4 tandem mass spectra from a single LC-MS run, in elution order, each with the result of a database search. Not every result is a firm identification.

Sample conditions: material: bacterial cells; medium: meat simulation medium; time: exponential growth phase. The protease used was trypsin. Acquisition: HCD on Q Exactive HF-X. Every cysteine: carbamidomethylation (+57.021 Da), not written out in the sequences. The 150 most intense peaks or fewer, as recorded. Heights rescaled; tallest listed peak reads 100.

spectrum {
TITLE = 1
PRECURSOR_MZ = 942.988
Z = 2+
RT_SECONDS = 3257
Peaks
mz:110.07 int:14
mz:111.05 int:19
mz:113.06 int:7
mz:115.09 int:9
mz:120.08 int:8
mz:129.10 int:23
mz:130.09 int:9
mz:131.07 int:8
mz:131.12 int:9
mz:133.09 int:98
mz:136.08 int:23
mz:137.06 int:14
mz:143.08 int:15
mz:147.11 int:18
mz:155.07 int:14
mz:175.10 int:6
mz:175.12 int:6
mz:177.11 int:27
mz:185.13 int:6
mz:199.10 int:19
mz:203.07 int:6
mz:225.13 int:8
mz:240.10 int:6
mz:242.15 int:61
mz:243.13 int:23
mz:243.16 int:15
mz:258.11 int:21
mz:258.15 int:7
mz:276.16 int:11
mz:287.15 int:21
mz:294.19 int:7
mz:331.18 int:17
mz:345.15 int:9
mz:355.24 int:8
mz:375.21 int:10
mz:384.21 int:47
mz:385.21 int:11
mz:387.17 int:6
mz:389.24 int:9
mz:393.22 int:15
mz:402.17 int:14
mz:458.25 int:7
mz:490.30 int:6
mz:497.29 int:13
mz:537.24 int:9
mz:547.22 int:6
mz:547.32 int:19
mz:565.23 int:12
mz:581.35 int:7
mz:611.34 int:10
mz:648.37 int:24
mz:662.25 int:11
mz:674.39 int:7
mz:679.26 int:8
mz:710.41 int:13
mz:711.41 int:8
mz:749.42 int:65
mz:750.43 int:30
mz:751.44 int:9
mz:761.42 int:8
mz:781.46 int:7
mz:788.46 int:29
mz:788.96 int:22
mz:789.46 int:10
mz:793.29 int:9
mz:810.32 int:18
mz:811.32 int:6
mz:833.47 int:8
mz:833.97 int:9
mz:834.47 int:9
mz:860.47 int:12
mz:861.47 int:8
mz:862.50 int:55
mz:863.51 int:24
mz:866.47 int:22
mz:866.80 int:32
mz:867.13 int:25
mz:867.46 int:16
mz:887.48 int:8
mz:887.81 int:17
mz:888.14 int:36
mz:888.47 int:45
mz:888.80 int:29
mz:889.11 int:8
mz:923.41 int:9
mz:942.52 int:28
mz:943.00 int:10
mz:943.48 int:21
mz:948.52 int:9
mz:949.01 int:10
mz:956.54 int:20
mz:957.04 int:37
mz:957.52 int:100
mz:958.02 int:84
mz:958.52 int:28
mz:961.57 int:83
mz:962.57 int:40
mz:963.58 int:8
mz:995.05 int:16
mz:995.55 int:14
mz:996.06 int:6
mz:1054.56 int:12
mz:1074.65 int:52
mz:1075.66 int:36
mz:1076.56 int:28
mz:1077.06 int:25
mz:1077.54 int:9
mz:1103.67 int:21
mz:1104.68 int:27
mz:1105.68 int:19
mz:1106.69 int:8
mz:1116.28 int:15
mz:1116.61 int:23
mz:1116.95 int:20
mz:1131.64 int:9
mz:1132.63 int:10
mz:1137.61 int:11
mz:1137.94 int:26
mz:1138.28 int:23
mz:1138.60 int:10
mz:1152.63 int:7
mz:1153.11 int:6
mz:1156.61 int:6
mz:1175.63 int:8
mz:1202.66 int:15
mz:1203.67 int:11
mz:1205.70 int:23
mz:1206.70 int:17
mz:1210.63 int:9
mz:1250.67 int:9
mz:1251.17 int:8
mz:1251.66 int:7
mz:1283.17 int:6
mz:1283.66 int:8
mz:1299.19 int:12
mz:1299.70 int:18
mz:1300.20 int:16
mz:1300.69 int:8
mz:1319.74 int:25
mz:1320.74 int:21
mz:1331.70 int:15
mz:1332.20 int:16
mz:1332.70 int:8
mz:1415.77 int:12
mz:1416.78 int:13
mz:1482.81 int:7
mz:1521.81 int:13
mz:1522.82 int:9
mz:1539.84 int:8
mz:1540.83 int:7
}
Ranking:
  AADSGYNMIVITTGTIEK as its M+1 isotope	near certain
Backbone bonds with an ion: 16 of 17
Identified fragments: 147.11 y1, 276.16 y2, 389.24 y3, 490.30 y4, 547.32 y5, 648.37 y6, 749.42 y7, 862.50 y8, 961.57 y9, 1074.65 y10, 1205.70 y11, 1319.74 y12, 1482.81 y13, 1539.84 y14, 143.08 b2, 258.11 b3, 345.15 b4, 402.17 b5, 565.23 b6, 810.32 b8, 923.41 b9, 129.10 y1-H2O, 130.09 y1-NH3, 258.15 y2-H2O, 1521.81 y14-H2O, 761.42 y14-H2O(2+), 240.10 b3-H2O, 547.22 b6-H2O, 662.25 b7-NH3, 793.29 b8-NH3, 115.09 a2, 537.24 a6, 136.08 immonium Y, 750.43 y7 13C, 811.32 b8 13C, 863.51 y8 13C, 962.57 y9 13C, 963.58 y9 13C2, 1075.66 y10 13C, 1206.70 y11 13C, 1320.74 y12 13C, 1522.82 y14-H2O 13C, 1540.83 y14 13C

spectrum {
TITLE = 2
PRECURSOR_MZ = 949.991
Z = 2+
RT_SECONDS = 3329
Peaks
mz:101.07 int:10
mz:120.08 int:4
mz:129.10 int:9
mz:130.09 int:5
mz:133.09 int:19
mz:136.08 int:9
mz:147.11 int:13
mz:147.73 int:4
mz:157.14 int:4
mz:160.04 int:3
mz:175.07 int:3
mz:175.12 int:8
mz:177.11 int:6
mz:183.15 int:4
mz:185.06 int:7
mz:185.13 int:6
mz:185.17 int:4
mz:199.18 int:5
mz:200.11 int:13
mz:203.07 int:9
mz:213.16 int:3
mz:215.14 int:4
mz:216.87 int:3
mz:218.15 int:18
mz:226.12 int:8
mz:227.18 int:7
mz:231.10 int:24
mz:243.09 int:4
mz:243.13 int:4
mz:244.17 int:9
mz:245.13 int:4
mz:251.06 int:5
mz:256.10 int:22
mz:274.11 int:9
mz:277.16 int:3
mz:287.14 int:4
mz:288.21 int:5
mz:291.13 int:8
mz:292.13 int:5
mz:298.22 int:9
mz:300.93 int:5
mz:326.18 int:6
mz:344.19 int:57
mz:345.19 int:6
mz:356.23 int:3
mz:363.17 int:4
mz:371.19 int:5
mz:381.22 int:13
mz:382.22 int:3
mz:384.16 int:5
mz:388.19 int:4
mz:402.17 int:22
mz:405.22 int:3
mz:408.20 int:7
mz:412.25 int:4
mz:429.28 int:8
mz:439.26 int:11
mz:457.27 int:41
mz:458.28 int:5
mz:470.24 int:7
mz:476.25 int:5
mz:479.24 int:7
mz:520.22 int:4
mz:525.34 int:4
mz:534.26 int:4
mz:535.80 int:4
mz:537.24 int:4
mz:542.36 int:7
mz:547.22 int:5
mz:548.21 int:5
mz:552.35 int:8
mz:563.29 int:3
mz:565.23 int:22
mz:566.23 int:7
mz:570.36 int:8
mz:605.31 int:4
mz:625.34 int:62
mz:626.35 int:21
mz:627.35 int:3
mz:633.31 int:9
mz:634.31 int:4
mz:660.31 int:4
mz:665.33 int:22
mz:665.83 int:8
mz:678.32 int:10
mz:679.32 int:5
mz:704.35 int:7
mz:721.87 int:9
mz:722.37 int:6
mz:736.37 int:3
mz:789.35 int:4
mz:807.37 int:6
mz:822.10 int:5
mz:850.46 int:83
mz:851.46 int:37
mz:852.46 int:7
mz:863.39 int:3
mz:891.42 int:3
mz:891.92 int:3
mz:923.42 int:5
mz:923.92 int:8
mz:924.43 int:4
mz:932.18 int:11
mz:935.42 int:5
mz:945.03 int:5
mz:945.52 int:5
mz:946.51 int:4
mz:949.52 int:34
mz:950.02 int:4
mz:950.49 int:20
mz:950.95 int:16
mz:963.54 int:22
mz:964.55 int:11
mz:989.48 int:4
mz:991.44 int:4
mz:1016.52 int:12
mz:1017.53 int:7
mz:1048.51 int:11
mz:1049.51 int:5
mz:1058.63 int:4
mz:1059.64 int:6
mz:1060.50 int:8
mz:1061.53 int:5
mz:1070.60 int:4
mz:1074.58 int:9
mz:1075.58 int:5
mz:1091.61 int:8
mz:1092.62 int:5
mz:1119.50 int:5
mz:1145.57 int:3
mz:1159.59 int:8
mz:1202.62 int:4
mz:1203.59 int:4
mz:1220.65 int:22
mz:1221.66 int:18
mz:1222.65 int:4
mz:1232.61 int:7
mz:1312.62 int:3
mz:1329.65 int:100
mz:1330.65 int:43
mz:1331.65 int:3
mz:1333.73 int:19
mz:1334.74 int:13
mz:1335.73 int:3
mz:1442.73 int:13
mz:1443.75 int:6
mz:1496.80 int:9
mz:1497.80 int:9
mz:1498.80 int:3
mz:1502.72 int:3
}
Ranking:
  DSAQYLEQLPQPFYAK as its M+1 isotope	near certain
Backbone bonds with an ion: 13 of 15
Identified fragments: 147.11 y1, 218.15 y2, 381.22 y3, 625.34 y5, 850.46 y7, 963.54 y8, 1091.61 y9, 1220.65 y10, 1333.73 y11, 1496.80 y12, 203.07 b2, 274.11 b3, 402.17 b4, 565.23 b5, 678.32 b6, 807.37 b7, 935.42 b8, 1048.51 b9, 1145.57 b10, 129.10 y1-H2O, 130.09 y1-NH3, 736.37 y6-NH3, 1074.58 y9-NH3, 185.06 b2-H2O, 256.10 b3-H2O, 384.16 b4-H2O, 547.22 b5-H2O, 660.31 b6-H2O, 789.35 b7-H2O, 175.07 a2, 537.24 a5, 363.17 int AQY, 371.19 int LEQ, 405.22 int QYL, 408.20 int PFY, 476.25 int AQYL, 479.24 int PFYA, 534.26 int QYLE, 704.35 int PQPFYA, 101.07 immonium Q, 120.08 immonium F, 136.08 immonium Y, 382.22 y3 13C, 566.23 b5 13C, 626.35 y5 13C, 627.35 y5 13C2, 679.32 b6 13C, 851.46 y7 13C, 852.46 y7 13C2, 964.55 y8 13C, 1049.51 b9 13C, 1075.58 y9-NH3 13C, 1092.62 y9 13C, 1221.66 y10 13C, 1334.74 y11 13C, 1335.73 y11 13C2, 1497.80 y12 13C, 1498.80 y12 13C2

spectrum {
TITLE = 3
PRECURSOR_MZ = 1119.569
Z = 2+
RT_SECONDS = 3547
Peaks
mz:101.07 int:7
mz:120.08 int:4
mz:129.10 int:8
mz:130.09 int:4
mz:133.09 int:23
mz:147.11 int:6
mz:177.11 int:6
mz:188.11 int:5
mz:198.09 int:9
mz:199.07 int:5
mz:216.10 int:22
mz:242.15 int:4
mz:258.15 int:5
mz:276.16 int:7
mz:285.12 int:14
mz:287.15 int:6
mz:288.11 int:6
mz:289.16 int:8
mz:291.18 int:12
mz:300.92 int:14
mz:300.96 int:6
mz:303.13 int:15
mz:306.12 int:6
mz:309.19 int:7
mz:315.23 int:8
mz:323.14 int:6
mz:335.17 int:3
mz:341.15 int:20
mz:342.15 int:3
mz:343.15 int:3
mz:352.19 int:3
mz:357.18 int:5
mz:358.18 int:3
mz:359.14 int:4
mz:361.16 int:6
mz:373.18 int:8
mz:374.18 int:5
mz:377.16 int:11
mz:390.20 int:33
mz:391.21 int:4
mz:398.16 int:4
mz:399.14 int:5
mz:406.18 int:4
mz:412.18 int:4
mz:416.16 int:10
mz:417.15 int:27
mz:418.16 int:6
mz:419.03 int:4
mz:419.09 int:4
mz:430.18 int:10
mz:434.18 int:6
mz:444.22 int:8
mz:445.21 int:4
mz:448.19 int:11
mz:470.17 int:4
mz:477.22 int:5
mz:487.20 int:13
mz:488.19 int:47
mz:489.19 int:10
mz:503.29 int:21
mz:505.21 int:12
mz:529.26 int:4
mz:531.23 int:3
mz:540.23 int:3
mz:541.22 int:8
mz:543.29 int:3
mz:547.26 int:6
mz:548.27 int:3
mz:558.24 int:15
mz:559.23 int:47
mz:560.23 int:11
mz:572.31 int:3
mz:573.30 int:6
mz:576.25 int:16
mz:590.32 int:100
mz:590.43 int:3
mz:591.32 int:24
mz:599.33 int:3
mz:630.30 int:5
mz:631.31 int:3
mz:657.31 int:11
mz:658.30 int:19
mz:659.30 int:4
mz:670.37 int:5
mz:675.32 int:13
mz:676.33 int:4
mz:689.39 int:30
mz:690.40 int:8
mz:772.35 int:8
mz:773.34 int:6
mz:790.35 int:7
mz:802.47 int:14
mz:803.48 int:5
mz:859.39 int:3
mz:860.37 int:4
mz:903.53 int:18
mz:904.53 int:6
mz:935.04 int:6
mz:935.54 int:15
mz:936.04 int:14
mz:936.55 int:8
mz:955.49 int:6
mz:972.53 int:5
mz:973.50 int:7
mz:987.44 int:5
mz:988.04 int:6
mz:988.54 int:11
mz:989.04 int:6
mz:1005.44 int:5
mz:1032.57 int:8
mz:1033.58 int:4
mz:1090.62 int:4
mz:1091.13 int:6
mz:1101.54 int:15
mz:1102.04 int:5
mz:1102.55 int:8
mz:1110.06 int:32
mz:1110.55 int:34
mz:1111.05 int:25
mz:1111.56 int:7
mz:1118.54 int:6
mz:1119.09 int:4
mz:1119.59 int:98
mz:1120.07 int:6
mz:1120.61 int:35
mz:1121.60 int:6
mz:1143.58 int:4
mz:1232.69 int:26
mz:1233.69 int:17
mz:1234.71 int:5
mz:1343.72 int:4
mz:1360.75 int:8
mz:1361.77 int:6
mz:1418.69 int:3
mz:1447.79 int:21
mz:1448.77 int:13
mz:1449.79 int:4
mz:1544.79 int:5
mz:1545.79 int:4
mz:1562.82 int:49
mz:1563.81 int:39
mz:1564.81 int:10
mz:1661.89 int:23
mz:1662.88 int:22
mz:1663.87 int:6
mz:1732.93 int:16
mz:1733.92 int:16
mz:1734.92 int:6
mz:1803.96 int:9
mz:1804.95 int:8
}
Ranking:
  QSSMAAVDSQISETLVSLNEK as its M+1 isotope	near certain
Backbone bonds with an ion: 18 of 20
Identified fragments: 147.11 y1, 276.16 y2, 390.20 y3, 503.29 y4, 590.32 y5, 689.39 y6, 802.47 y7, 903.53 y8, 1032.57 y9, 1232.69 y11, 1360.75 y12, 1447.79 y13, 1562.82 y14, 1661.89 y15, 1732.93 y16, 1803.96 y17, 216.10 b2, 303.13 b3, 434.18 b4, 505.21 b5, 576.25 b6, 675.32 b7, 790.35 b8, 1005.44 b10, 129.10 y1-H2O, 130.09 y1-NH3, 258.15 y2-H2O, 373.18 y3-NH3, 572.31 y5-H2O, 573.30 y5-NH3, 1343.72 y12-NH3, 1544.79 y14-H2O, 198.09 b2-H2O, 199.07 b2-NH3, 285.12 b3-H2O, 416.16 b4-H2O, 417.15 b4-NH3, 487.20 b5-H2O, 488.19 b5-NH3, 558.24 b6-H2O, 559.23 b6-NH3, 657.31 b7-H2O, 658.30 b7-NH3, 772.35 b8-H2O, 860.37 b9-NH3, 987.44 b10-H2O, 101.07 a1, 188.11 a2, 406.18 a4, 477.22 a5, 1110.06 precursor-H2O(2+), 242.15 int QI, 288.11 int SSM-H2O, 306.12 int SSM, 357.18 int LNE, 361.16 int SMAA, 377.16 int SSMA, 444.22 int DSQI, 391.21 y3 13C, 418.16 b4-NH3 13C, 489.19 b5-NH3 13C, 560.23 b6-NH3 13C, 591.32 y5 13C, 659.30 b7-NH3 13C, 676.33 b7 13C, 690.40 y6 13C, 803.48 y7 13C, 904.53 y8 13C, 1033.58 y9 13C, 1233.69 y11 13C, 1234.71 y11 13C2, 1545.79 y14-H2O 13C, 1563.81 y14 13C, 1564.81 y14 13C2, 1662.88 y15 13C, 1733.92 y16 13C, 1734.92 y16 13C2, 1804.95 y17 13C

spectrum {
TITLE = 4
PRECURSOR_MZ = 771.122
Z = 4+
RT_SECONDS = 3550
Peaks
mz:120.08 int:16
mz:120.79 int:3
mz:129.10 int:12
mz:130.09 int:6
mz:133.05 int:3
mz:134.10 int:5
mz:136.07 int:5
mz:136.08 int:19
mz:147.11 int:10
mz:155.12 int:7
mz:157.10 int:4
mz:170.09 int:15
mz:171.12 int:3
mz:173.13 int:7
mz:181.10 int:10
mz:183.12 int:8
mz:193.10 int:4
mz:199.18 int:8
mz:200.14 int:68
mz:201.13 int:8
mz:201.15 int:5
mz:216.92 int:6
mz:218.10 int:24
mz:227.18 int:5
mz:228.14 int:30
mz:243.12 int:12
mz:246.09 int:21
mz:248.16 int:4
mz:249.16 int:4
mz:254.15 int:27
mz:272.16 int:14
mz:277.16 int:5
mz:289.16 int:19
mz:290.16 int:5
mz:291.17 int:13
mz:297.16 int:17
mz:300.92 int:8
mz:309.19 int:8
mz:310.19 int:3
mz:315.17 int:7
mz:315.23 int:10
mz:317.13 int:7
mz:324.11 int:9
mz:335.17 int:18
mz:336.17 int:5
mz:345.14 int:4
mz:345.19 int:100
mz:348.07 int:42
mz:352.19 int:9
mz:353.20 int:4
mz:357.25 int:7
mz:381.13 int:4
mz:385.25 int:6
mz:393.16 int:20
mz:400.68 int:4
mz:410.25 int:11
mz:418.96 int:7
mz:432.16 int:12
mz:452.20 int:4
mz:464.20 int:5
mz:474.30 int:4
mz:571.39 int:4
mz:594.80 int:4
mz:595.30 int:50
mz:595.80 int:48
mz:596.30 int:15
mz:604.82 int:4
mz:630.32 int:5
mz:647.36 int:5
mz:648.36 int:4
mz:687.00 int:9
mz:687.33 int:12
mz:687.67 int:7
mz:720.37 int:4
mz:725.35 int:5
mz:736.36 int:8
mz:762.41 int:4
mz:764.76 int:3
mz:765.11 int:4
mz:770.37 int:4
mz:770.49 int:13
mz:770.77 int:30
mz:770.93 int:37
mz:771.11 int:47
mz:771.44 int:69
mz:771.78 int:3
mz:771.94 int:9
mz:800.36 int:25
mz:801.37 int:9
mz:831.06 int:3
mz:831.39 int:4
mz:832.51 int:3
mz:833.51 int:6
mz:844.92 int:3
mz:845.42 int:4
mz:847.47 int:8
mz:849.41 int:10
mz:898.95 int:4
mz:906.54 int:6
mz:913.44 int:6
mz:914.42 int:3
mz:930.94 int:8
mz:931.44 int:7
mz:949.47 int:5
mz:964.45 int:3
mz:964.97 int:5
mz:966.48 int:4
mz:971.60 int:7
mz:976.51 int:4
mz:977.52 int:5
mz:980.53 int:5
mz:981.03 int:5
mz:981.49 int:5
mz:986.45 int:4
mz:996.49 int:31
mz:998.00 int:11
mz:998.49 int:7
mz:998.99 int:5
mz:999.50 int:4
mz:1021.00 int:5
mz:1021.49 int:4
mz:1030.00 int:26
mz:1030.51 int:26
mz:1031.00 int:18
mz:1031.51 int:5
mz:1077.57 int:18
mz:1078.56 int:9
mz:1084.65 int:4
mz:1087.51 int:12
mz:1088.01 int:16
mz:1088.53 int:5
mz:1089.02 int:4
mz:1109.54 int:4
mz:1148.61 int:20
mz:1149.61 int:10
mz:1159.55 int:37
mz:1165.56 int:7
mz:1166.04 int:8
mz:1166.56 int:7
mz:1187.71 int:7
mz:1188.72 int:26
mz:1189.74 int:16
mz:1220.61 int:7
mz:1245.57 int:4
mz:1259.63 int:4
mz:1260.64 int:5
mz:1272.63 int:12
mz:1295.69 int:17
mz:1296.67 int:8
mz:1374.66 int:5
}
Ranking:
  NISLYCGVDPTGDSMHIGHLIPFM[Oxidation]MMK as its M+1 isotope	long shot
  NISLYCGVDPTGDSMHIGHLIPFMM[Oxidation]MK as its M+1 isotope	long shot
  NISLYCGVDPTGDSMHIGHLIPFMMM[Oxidation]K as its M+1 isotope	long shot
The doubt is over which residue is modified.
Identified fragments under the best match: 147.11 y1, 800.36 y6, 400.68 y6(2+), 913.44 y7, 1220.61 y10, 844.92 y14(2+), 930.94 y16(2+), 1030.00 y18(2+), 687.00 y18(3+), 1087.51 y19(2+), 725.35 y19(3+), 1165.56 y21(2+), 1245.57 y22(2+), 228.14 b2, 315.17 b3, 129.10 y1-H2O, 130.09 y1-NH3, 736.36 y6-CH4SO, 898.95 y16-CH4SO(2+), 998.00 y18-CH4SO(2+), 1021.00 y18-H2O(2+), 1021.49 y18-NH3(2+), 1374.66 y24-H2O(2+), 297.16 b3-H2O, 410.25 b4-H2O, 200.14 a2, 317.13 int CGV, 381.13 int YCG, 432.16 int CGVD, 120.08 immonium F, 133.05 immonium C(cam), 136.08 immonium Y, 201.15 a2 13C, 687.33 y18(3+) 13C, 687.67 y18(3+) 13C2, 801.37 y6 13C, 845.42 y14(2+) 13C, 931.44 y16(2+) 13C, 1030.51 y18(2+) 13C, 1031.00 y18(2+) 13C2, 1031.51 y18(2+) 13C3, 1088.01 y19(2+) 13C